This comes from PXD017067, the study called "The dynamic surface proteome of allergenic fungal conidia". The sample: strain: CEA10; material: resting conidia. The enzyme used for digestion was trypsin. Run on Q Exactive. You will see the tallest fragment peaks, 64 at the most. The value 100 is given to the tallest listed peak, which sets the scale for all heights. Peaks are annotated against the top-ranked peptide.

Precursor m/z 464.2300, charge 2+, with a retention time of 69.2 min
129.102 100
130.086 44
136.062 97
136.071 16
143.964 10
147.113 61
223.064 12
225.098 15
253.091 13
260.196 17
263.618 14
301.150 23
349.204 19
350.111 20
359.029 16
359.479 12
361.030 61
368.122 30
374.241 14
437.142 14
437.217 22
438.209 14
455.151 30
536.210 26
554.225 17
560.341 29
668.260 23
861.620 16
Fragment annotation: 147.11 -> y1 +K, 260.20 -> y2 +L, 374.24 -> y3 +N, 560.34 -> y5 +SV, 349.20 -> y6++ +H, 368.12 -> b3 +DDH, 455.15 -> b4 +S, 554.23 -> b5 +V, 668.26 -> b6 +N, 129.10 -> y1-H2O, 130.09 -> y1-NH3, 350.11 -> b3-H2O, 437.14 -> b4-H2O, 536.21 -> b5-H2O, 225.10 -> internal HS, 253.09 -> internal DH, 301.15 -> internal SVN, 438.21 -> internal HSVN
Possible peptides:
#1 DDHSVNLK: secure
Modified residues: none | Elemental formula: C38H62N12O15 | Calculated monoisotopic mass: 926.4458 Da | Error: -0.3 ppm | Matched intensity: 65% | Cleavages seen: 6 of 7 | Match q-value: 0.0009 | Order not fixed by the main ion series: none